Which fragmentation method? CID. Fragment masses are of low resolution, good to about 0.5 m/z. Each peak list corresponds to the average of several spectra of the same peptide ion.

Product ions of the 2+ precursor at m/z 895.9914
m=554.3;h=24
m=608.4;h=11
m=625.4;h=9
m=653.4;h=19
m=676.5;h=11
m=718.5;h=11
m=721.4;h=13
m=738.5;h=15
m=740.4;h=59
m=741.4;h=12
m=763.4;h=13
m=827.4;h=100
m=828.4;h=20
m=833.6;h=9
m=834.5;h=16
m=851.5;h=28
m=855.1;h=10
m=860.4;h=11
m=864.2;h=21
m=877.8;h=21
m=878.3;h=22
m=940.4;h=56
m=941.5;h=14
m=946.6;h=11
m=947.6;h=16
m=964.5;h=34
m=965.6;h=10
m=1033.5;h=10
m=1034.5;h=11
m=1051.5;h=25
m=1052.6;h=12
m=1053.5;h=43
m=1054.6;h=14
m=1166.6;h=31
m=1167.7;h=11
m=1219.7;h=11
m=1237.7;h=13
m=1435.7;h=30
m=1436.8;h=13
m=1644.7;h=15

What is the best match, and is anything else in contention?
GLANPTALLLSSVM[Oxidation]M[Oxidation]LK
Estimated probability: 99%

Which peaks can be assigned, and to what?
554.3 [y4 or b6], 608.4 [b7-NH3], 625.4 [b7], 653.4 [y5], 718.5 [y13(2+)], 721.4 [b8-NH3], 738.5 [b8], 740.4 [y6], 741.4 [y6 M+1], 827.4 [y7], 828.4 [y7 M+1], 833.6 [b9-H2O], 834.5 [b9-NH3], 851.5 [b9], 940.4 [y8], 941.5 [y8 M+1], 946.6 [b10-H2O], 947.6 [b10-NH3], 964.5 [b10], 965.6 [b10 M+1], 1033.5 [b11-H2O], 1034.5 [b11-NH3], 1051.5 [b11], 1052.6 [b11 M+1], 1053.5 [y9], 1054.6 [y9 M+1], 1166.6 [y10], 1167.7 [y10 M+1], 1219.7 [b13-H2O or y11-H2O], 1237.7 [y11 or b13], 1435.7 [y13], 1436.8 [y13 M+1], 1644.7 [b16]

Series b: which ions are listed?
b7, b8, b9, b10, b11 and b16.

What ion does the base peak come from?
Peak at m/z 827.4, assigned y7: the last 7 residues (SSVMMLK), charge 1+.